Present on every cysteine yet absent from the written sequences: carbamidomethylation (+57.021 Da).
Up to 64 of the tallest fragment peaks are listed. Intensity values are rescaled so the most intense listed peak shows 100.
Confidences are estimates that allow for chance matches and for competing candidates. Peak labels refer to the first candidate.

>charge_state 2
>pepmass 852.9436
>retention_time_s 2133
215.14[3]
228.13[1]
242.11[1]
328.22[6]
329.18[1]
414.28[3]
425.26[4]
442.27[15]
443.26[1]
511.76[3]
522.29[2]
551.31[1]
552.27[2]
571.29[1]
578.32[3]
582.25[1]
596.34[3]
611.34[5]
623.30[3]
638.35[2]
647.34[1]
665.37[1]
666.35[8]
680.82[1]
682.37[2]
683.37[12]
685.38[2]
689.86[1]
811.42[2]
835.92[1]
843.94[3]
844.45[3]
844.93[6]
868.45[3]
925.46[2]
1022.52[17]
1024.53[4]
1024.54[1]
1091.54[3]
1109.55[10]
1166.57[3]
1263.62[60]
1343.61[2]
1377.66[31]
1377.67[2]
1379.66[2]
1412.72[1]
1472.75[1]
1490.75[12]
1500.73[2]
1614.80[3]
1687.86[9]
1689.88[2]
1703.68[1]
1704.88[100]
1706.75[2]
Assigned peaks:
- y3 +HLR, 425.26
- y4 +W, 611.34
- y5 +A, 682.37
- y6 +E, 811.42
- y7 +G, 868.45
- y8 +G, 925.46
- y9 +P, 1022.52
- y9++, 511.76
- y10 +S, 1109.55
- y11 +G, 1166.57
- y12 +P, 1263.62
- y13 +N, 1377.66
- y14 +L, 1490.75
- b2 +TL, 215.14
- b3 +L, 328.22
- b4 +N, 442.27
- b6 +PG, 596.34
- b7 +S, 683.37
- y10-H2O, 1091.54
- y12-H2O++, 623.30
- y13-NH3++, 680.82
- y14-H2O, 1472.75
- b5-NH3, 522.29
- b7-H2O, 665.37
- b7-NH3, 666.35
- prec-H2O++, 843.94
- prec, 1704.88
- LN internal, 228.13
- PGS internal, 242.11
Interpretation: TLLNPGSPGGEAWHLR
Confidence in the match: 0.65
Competing matches: TLLNPGSPGGEAWHIR, probability 0.30
The sequence fits with Ile and with Leu.

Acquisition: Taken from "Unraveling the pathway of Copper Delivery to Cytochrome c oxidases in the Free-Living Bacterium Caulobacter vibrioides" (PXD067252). Biological source: Caulobacter vibrioides NA1000. Conditions of this sample: strain: NA1000; material: whole cells. The peptides come from proteins digested with trypsin. Which instrument? timsTOF Pro.